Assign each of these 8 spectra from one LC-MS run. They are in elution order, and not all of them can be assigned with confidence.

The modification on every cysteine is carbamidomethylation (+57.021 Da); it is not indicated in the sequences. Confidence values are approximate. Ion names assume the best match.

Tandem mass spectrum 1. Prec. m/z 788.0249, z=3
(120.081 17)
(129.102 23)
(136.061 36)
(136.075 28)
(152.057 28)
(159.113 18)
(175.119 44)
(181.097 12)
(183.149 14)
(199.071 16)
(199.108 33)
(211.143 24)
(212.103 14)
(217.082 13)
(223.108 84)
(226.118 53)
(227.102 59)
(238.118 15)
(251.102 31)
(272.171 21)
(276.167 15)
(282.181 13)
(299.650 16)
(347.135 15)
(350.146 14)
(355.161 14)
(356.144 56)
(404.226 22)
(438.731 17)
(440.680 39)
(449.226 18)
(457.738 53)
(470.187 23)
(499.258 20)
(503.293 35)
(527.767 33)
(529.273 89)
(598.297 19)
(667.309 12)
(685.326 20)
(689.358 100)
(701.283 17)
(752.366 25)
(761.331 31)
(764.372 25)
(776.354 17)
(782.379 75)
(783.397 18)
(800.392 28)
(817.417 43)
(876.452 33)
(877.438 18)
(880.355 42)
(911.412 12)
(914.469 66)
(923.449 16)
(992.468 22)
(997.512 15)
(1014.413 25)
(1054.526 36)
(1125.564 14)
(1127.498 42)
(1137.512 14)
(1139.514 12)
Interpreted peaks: 175.119 y(1) | 276.167 y(2) | 404.226 y(3) | 503.293 y(4) | 689.358 y(6) | 817.417 y(7) | 914.469 y(8) | 457.738 y(8)(2+) | 211.143 b(2) | 282.181 b(3) | 923.449 b(9) | 1139.514 b(11) | 800.392 y(7)-NH3 | 449.226 y(8)-NH3(2+) | 997.512 y(9)-H3PO4 | 499.258 y(9)-H3PO4(2+) | 1054.526 y(10)-H3PO4 | 527.767 y(10)-H3PO4(2+) | 1125.564 y(11)-H3PO4 | 992.468 b(10)-H2O | 183.149 a(2) | 355.161 internal-PQE | 470.187 internal-PQED
First choice: LPAPQEDTASEAGT(+79.97)PQGEVQTR
Conf.: 0.99
Theoretical neutral mass: 2361.0486 Da
Source protein: RNA-binding protein Raly (Raly, Q64012)
Taxon: Mus musculus

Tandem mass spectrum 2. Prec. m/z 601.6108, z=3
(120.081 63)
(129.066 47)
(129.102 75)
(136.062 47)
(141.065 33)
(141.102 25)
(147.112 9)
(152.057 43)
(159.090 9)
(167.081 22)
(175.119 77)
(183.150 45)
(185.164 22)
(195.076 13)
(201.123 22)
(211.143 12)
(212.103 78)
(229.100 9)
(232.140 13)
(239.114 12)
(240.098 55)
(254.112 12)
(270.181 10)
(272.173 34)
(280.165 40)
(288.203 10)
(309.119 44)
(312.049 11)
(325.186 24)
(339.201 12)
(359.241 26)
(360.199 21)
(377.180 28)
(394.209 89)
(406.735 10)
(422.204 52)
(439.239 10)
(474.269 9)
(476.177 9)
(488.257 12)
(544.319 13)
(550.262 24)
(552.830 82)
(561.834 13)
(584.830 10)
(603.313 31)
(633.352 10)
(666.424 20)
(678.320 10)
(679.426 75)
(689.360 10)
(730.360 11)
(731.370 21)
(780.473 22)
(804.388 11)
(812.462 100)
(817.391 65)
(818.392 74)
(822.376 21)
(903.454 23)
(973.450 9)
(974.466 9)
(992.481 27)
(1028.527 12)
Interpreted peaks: 175.119 y(1) | 232.140 y(2) | 360.199 y(3) | 488.257 y(4) | 730.360 y(6) | 817.391 y(7) | 240.098 b(2) | 309.119 b(3)-H3PO4 | 422.204 b(4)-H3PO4 | 550.262 b(5)-H3PO4 | 678.320 b(6)-H3PO4 | 212.103 a(2) | 339.201 internal-QPL
First choice: (-17.03)-QQS(+79.97)LQQPLSQNQQGR
Conf.: 0.99
Theoretical neutral mass: 1801.8108 Da

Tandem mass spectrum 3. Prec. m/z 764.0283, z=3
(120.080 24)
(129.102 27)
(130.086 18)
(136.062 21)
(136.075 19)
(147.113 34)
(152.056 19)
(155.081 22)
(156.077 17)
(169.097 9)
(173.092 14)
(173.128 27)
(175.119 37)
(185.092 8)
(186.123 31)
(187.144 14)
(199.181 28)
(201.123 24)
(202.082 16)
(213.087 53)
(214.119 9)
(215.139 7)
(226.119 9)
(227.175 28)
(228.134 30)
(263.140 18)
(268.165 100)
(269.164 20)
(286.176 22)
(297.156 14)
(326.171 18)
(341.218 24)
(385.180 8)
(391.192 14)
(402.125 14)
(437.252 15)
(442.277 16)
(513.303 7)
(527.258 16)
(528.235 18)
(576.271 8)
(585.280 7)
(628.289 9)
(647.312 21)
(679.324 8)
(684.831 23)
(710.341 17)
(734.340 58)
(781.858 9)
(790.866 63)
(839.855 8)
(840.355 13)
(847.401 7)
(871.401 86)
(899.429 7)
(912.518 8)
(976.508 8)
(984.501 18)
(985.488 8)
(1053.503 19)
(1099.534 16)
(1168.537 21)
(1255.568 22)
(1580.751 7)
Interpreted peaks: 175.119 y(1) | 391.192 y(3) | 576.271 y(5) | 647.312 y(6) | 734.340 y(7) | 871.401 y(8) | 839.855 y(15)(2+) | 173.092 b(2) | 286.176 b(3) | 513.303 b(5) | 1053.503 y(10)-H3PO4 | 527.258 y(10)-H3PO4(2+) | 1168.537 y(11)-H3PO4 | 1255.568 y(12)-H3PO4 | 628.289 y(12)-H3PO4(2+) | 684.831 y(13)-H3PO4(2+) | 790.866 y(15)-H3PO4(2+) | 155.081 b(2)-H2O | 268.165 b(3)-H2O | 173.128 internal-LS-CO | 185.092 internal-PD-CO | 186.123 internal-NV-CO | 187.144 internal-TL-CO | 199.181 internal-LL-CO | 201.123 internal-LS | 213.087 internal-PD | 214.119 internal-NV | 215.139 internal-TL | 227.175 internal-LL | 228.134 internal-LN | 326.171 internal-PDL | 341.218 internal-LLN | 840.355 y(15)(2+) iso1
First choice: ATLLNVPDLSDS(+79.97)IHSANASER
Conf.: 0.98
Theoretical neutral mass: 2289.0638 Da
Source protein: Tight junction protein 1 (Tjp1, P39447)
Taxon: Mus musculus

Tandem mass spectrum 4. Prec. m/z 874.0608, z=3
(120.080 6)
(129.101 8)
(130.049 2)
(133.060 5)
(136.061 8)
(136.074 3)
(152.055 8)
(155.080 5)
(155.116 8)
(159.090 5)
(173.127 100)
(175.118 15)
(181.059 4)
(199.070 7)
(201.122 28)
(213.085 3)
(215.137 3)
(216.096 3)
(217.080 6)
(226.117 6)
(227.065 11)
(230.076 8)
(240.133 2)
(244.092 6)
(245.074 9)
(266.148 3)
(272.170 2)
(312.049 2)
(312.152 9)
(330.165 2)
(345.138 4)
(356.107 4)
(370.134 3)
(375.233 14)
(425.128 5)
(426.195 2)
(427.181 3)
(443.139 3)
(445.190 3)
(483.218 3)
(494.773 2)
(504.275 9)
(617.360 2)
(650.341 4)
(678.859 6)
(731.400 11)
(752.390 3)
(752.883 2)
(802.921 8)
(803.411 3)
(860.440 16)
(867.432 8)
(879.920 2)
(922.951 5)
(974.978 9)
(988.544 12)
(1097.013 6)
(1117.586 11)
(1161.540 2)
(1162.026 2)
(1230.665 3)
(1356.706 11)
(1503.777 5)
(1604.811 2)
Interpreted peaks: 175.118 y(1) | 375.233 y(3) | 504.275 y(4) | 617.360 y(5) | 731.400 y(6) | 860.440 y(7) | 988.544 y(8) | 494.773 y(8)(2+) | 1117.586 y(9) | 1230.665 y(10) | 201.122 b(2) | 330.165 b(3) | 445.190 b(4) | 650.341 y(11)-H3PO4(2+) | 1356.706 y(12)-H3PO4 | 678.859 y(12)-H3PO4(2+) | 1503.777 y(13)-H3PO4 | 752.390 y(13)-H3PO4(2+) | 1604.811 y(14)-H3PO4 | 802.921 y(14)-H3PO4(2+) | 867.432 y(15)-H3PO4(2+) | 974.978 y(17)-H3PO4(2+) | 1097.013 y(19)-H3PO4(2+) | 1161.540 y(20)-H3PO4(2+) | 312.152 b(3)-H2O | 427.181 b(4)-H2O | 173.127 a(2) | 199.070 internal-ES-H2O | 216.096 internal-SQ | 217.080 internal-ES | 227.065 internal-ED-H2O | 244.092 internal-EN | 245.074 internal-ED | 345.138 internal-ESQ | 120.080 imm(F)
First choice: SLEDESQETFGS(+79.97)LEKENLESLR
Conf.: 0.99
Theoretical neutral mass: 2619.1589 Da
Source protein: Nestin (Nes, Q6P5H2)
Taxon: Mus musculus

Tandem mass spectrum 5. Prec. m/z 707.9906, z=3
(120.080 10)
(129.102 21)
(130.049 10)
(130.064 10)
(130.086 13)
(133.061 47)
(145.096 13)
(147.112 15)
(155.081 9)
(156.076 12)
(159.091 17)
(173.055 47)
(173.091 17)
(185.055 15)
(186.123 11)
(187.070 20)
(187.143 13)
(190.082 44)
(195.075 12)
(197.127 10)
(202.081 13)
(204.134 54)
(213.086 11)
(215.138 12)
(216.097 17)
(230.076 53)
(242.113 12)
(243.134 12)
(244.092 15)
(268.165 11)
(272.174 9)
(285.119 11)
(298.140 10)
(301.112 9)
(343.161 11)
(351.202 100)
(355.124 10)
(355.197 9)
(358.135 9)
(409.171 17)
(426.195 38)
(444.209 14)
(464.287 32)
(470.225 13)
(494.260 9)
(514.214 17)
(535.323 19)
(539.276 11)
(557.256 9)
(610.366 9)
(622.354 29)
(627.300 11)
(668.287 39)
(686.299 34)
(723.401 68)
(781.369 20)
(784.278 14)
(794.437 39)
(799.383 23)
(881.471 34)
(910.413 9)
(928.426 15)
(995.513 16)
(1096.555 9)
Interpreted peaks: 147.112 y(1) | 204.134 y(2) | 351.202 y(3) | 464.287 y(4) | 535.323 y(5) | 268.165 y(5)(2+) | 622.354 y(6) | 723.401 y(7) | 794.437 y(8) | 881.471 y(9) | 995.513 y(10) | 1096.555 y(11) | 173.091 b(2) | 784.278 b(7) | 129.102 y(1)-H2O | 130.086 y(1)-NH3 | 186.123 y(2)-H2O | 155.081 b(2)-H2O | 355.197 b(4)-H3PO4 | 470.225 b(5)-H3PO4 | 557.256 b(6)-H3PO4 | 686.299 b(7)-H3PO4 | 799.383 b(8)-H3PO4 | 928.426 b(9)-H3PO4 | 145.096 a(2) | 187.143 internal-TL-CO | 197.127 internal-TL-H2O | 202.081 internal-NS | 215.138 internal-TL | 216.097 internal-TN | 243.134 internal-EI | 120.080 imm(F)
First choice: ATLS(+79.97)DSEIETNSATSAIFGK
Conf.: 0.80
Other contenders: ATLSDS(+79.97)EIETNSATSAIFGK 0.15
Source protein: MAP kinase-activating death domain protein (Madd, Q80U28)
Taxon: Mus musculus

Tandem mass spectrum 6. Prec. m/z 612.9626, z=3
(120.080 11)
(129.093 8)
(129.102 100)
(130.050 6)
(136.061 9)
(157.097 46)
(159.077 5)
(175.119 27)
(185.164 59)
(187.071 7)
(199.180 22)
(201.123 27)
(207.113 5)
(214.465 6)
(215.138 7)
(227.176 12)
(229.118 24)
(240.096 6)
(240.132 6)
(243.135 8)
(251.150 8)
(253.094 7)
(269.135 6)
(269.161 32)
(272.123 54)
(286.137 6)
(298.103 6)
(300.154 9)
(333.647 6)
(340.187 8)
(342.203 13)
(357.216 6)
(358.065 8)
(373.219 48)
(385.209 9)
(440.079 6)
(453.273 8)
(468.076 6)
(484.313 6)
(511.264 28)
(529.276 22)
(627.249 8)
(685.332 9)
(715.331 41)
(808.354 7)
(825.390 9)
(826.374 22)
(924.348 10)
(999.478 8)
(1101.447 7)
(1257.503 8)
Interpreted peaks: 175.119 y(1) | 373.219 y(3) | 627.249 y(5) | 157.097 b(2) | 272.123 b(3) | 385.209 b(4) | 529.276 y(5)-H3PO4 | 715.331 y(7)-H3PO4 | 924.348 y(8)-NH3 | 999.478 y(10)-H3PO4 | 129.102 a(2) | 357.216 a(4) | 159.077 internal-EG-CO | 187.071 internal-EG | 199.180 internal-LL-CO | 201.123 internal-DL-CO | 215.138 internal-LE-CO | 227.176 internal-LL | 229.118 internal-DL | 243.135 internal-LE | 286.137 internal-EGV | 300.154 internal-LEG | 342.203 internal-DLL
First choice: GVDLLLEGVQGESS(+79.97)PTR
Conf.: 0.75
Other contenders: GVDLLLEGVQGES(+79.97)SPTR 0.25
Source protein: Ribosomal protein S6 kinase delta-1 (Rps6kc1, Q8BLK9)
Taxon: Mus musculus

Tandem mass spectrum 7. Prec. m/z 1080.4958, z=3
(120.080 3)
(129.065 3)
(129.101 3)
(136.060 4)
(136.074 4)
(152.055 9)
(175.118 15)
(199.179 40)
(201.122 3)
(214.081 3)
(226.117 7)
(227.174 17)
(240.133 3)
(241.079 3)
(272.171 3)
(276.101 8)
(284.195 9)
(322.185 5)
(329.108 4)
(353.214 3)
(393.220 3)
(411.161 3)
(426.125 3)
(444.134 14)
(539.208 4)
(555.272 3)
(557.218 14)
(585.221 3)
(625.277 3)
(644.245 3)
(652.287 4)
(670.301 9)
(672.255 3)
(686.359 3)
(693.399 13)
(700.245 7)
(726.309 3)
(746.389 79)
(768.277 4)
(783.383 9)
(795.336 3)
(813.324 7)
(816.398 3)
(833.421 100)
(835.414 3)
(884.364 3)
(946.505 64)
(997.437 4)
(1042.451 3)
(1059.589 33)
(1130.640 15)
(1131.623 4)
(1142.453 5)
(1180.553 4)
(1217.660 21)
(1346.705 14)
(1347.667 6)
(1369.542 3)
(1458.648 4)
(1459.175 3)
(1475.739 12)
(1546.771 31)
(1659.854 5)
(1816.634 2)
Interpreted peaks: 175.118 y(1) | 322.185 y(2) | 393.220 y(3) | 746.389 y(6) | 833.421 y(7) | 946.505 y(8) | 1059.589 y(9) | 1217.660 y(11) | 1346.705 y(12) | 1475.739 y(13) | 1546.771 y(14) | 1659.854 y(15) | 227.174 b(2) | 284.195 b(3) | 768.277 b(7) | 816.398 y(7)-NH3 | 353.214 b(4)-H2O | 555.272 b(6)-H3PO4 | 670.301 b(7)-H3PO4 | 783.383 b(8)-H3PO4 | 199.179 a(2) | 201.122 internal-LS | 226.117 internal-PQ | 411.161 internal-SEGH | 120.080 imm(F)
First choice: LLGSS(+79.97)DDLSSDSEGHIAEESALLSPQQAFR
Conf.: 0.55
Other contenders: LLGS(+79.97)SDDLSSDSEGHIAEESALLSPQQAFR 0.40
Source protein: TBC1 domain family member 1 (Tbc1d1, Q60949)
Taxon: Mus musculus

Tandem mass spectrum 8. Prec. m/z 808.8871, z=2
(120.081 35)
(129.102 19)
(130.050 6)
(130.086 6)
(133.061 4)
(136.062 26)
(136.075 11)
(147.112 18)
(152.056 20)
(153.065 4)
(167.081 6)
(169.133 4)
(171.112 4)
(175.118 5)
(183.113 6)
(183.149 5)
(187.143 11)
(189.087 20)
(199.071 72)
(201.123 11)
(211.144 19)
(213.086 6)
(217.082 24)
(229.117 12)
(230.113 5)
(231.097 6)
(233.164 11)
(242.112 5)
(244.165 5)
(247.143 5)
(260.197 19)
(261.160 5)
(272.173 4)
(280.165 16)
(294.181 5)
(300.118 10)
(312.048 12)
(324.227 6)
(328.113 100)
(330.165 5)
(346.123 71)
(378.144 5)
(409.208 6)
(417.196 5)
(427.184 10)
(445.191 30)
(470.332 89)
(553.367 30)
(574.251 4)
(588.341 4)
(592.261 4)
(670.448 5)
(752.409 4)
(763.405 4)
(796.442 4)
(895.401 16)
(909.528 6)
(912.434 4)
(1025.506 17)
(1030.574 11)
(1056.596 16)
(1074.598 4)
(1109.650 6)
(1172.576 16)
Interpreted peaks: 147.112 y(1) | 260.197 y(2) | 470.332 y(4) | 912.434 y(7) | 1025.506 y(8) | 1172.576 y(9) | 217.082 b(2) | 346.123 b(3) | 445.191 b(4) | 592.261 b(5) | 129.102 y(1)-H2O | 130.086 y(1)-NH3 | 553.367 y(5)-H3PO4 | 895.401 y(7)-NH3 | 1074.598 y(9)-H3PO4 | 199.071 b(2)-H2O | 328.113 b(3)-H2O | 427.184 b(4)-H2O | 574.251 b(5)-H2O | 189.087 a(2) | 417.196 a(4) | 183.149 internal-PL-CO | 201.123 internal-EV-CO | 211.144 internal-PL | 213.086 internal-TE-H2O | 229.117 internal-EV | 231.097 internal-TE | 233.164 internal-FI-CO | 247.143 internal-VF | 261.160 internal-FI | 324.227 internal-PLL | 330.165 internal-TEV | 120.081 imm(F)
First choice: DTEVFICTT(+79.97)PLLK
Conf.: 0.95
Other contenders: DTEVFICT(+79.97)TPLLK 0.05
Theoretical neutral mass: 1615.7569 Da
Source protein: 5'(3')-deoxyribonucleotidase, cytosolic type (Nt5c, Q9JM14)
Taxon: Mus musculus

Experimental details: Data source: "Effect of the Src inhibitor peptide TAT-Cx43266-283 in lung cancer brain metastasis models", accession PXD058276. Source species: Mus musculus. The study tests whether the Src inhibitor peptide TAT-Cx43266-283 acts against lung cancer brain metastasis, using cancer stem cells from the murine LLC lung cancer line in vitro and as intracranial implants in immunocompetent mice. Phosphoproteomics of cells or brain tumour tissue was used to find signalling pathways changed by the peptide. The sample: extract: phosphopeptides (titanium dioxide enrichment). The proteins underwent trypsin digestion. What were the spectra measured on? Q Exactive.